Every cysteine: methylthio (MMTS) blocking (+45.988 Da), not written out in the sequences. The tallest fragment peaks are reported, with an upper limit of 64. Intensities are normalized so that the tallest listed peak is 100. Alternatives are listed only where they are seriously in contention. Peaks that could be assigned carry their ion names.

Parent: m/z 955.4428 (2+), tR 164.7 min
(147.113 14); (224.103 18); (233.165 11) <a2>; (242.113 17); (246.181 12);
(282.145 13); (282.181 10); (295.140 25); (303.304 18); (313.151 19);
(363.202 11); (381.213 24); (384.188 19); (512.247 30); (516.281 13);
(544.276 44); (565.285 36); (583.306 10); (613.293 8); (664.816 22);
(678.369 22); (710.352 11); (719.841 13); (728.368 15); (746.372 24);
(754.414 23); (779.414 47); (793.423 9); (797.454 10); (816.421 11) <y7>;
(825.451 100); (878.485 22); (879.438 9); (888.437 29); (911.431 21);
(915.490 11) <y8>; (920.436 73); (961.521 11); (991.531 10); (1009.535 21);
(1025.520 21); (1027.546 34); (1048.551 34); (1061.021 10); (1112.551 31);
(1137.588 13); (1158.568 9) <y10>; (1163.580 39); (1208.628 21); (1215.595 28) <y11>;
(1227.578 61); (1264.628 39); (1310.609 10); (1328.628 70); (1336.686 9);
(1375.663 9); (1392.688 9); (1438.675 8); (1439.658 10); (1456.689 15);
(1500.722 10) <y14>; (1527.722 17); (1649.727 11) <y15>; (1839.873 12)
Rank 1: IFCGDLGNEVNDDILAR, probability 0.90
Molecular formula: C80H128N22O28S2
Theoretical neutral mass: 1908.8710 Da
Precursor error: +0.0 ppm
Explained intensity: 7%
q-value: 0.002
Source protein: RNA-binding protein 42 (Rbm42, Q91V81)
Protein positions: 381-397
Neutral mass: 1908.871 Da
Order not shown by the fragments: I1-F2, G4-L6, N8-E9, N11-R17

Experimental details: The origin of the sample is Mus musculus. Experimental condition: strain: TSGFP trophoblast stem cell line; material: trophoblast stem cells; genotype: Tbl1x-3xFlag overexpression; treatment: PD0325901; dose: 3 µM; extract: anti-FLAG co-immunoprecipitation of nuclear extract, on-bead digest; method: Q Exactive HF. Protease used: trypsin. Fragmentation was carried out by HCD.